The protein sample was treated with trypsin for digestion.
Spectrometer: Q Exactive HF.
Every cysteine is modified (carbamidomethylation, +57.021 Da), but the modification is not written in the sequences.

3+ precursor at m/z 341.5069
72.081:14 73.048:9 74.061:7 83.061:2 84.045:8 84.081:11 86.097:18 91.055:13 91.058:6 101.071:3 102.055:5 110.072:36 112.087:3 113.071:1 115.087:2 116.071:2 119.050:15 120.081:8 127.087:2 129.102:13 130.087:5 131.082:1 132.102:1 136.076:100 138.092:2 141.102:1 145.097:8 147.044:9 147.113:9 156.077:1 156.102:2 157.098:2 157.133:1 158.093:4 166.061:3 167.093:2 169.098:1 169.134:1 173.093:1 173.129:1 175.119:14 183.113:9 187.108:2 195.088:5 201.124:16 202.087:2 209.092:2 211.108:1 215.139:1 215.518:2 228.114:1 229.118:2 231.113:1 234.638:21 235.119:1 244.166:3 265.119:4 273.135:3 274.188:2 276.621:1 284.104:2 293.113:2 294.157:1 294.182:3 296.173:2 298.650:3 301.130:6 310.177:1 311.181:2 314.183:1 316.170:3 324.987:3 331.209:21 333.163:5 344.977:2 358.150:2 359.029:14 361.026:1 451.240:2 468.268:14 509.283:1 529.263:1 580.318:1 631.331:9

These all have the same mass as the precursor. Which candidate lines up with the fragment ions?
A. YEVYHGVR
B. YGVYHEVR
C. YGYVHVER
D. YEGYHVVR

A (YEVYHGVR). Matched b and y ions stand at 8 for A, 2 for B, 1 for C and 3 for D.

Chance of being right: 0.99
Fragment assignments: V immonium at 72.081, E-18 immonium at 84.045, E immonium at 102.055, H immonium at 110.072, R-17 immonium at 112.087, GV-28 internal at 129.102, Y immonium at 136.076, GV internal at 157.098, y1-17 at 158.093, HG-28 internal at 167.093, y1 at 175.119, HG internal at 195.088, EV-28 internal at 201.124, EV-18 internal at 211.108, EV internal at 229.118, y4^2 at 234.638, a2 at 265.119, YH-28 internal at 273.135, y2 at 274.188, b2 at 293.113, HGV internal at 294.157, YH internal at 301.130, y3-17 at 314.183, y5^2 at 316.170, y3 at 331.209, YHG internal at 358.150, y4-17 at 451.240, y4 at 468.268, y5 at 631.331